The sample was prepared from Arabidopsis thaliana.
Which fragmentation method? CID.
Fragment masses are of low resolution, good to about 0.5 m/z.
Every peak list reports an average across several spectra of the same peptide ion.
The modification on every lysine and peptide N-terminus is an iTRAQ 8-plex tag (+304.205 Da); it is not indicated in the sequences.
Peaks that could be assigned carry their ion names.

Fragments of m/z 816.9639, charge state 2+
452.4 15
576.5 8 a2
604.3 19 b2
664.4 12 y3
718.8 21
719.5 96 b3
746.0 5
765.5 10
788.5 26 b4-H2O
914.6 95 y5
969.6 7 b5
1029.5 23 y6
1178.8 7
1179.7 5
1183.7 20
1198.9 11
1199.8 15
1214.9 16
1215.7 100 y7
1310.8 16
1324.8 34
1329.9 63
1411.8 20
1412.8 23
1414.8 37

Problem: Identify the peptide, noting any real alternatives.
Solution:
* IWDSYNVK (almost certain)